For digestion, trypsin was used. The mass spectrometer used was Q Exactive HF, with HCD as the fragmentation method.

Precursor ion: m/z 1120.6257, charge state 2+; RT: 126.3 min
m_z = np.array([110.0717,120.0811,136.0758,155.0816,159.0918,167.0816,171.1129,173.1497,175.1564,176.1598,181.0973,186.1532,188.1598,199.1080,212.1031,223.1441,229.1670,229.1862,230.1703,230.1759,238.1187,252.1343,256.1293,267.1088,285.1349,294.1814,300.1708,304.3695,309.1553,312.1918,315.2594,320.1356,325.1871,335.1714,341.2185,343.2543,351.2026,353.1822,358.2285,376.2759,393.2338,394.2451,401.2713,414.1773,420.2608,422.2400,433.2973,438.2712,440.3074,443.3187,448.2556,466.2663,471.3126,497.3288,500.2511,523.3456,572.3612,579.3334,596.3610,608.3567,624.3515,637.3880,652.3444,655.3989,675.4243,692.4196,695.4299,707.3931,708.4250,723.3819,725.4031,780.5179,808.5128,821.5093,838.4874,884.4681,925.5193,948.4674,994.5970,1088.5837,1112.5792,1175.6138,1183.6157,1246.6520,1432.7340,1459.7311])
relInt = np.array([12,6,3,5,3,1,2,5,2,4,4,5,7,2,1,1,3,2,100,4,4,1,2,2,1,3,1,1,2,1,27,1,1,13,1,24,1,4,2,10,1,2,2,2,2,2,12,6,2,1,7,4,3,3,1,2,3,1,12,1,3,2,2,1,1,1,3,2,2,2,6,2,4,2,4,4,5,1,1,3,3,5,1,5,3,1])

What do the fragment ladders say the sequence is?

Converting the precursor at m/z 1120.6257 (2+) to neutral mass gives 2239.237 Da.

Series: y; read from: C-terminus; start: water plus a proton (19.018):
y1 376.2759: +357.2581 = K(+229.16)
y2 433.2973: +57.0214 = G
y3 596.3610: +163.0637 = Y
y4 725.4031: +129.0421 = E
y5 838.4874: +113.0843 = L/I
y6 925.5193: +87.0319 = S
y7 1088.5837: +163.0644 = Y
y8 1175.6138: +87.0301 = S
y9 1246.6520: +71.0382 = A
y10 1432.7340: +186.0820 = W
From: last y ion; to: whole peptide (MH+); difference: 807.51 = a gap (residues unknown)

b ladder, starting at 1.007 for a proton, read from the N-terminus:
b1 343.2543: +342.2470 = L/I with the terminal +229.16
b2 440.3074: +97.0531 = P
b3 497.3288: +57.0214 = G
b5 695.4299: +198.1011 = tentatively P + T, order unknown
b6 808.5128: +113.0829 = L/I
b7 994.5970: +186.0842 = W

Partial sequence: [TMT6plex]-LPG[198.1011]LWASYSLEYGK[TMT6plex]. L is written for L/I.

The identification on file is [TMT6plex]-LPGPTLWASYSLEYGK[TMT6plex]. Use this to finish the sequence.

198.1011: PT, 198.100 by calculation
Total: 2239.229 Da calculated, 2239.237 Da from the precursor.

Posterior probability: 99%
Fragment assignments: imm. Y = 136.0758, imm. W = 159.0918, cleaved tag = 230.1703, GPT-H2O internal = 238.1187, PGP internal = 252.1343, GPT internal = 256.1293, PTL-H2O internal = 294.1814, PTL internal = 312.1918, a1 = 315.2594, b1 = 343.2543, PGPT internal = 353.1822, y1 = 376.2759, y2 = 433.2973, b2 = 440.3074, PGPTL internal = 466.2663, b3 = 497.3288, y3-NH3 = 579.3334, y3 = 596.3610, PGPTLW internal = 652.3444, b5 = 695.4299, y4-H2O = 707.3931, y4 = 725.4031, a6 = 780.5179, b6 = 808.5128, y5 = 838.4874, y6 = 925.5193, b7 = 994.5970, y7 = 1088.5837, y8 = 1175.6138, y9 = 1246.6520, y10 = 1432.7340